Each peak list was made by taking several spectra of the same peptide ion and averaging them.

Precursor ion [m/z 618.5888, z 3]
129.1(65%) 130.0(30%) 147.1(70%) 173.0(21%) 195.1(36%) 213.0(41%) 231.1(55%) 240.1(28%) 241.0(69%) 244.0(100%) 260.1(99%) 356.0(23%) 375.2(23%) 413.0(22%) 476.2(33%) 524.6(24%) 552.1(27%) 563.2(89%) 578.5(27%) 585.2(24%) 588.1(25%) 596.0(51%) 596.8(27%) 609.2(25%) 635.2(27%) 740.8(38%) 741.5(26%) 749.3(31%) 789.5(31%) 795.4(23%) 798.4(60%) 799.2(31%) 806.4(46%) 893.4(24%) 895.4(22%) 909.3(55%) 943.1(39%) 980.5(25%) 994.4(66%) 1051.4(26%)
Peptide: EEDGGDKDDSGDASTDIK - 0.99
Mods: none; Matched intensity: 47%; Bonds covered: 9 of 17; Order taken from the database: D3-D9, D12-A13
Labelled peaks: 129.1: y1-H2O, 147.1: y1, 231.1: a2, 241.0: b2-H2O, 260.1: y2, 356.0: b3-H2O, 375.2: y3, 413.0: b4-H2O, 476.2: y4, 524.6: b10²⁺, 563.2: y5, 585.2: b6-H2O, 749.3: y7, 798.4: y16²⁺, 806.4: y8, 893.4: y9

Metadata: Species of origin: Zea mays. Acquired with HCD fragmentation. Fragments were measured at unit resolution, so match them within 0.5 m/z.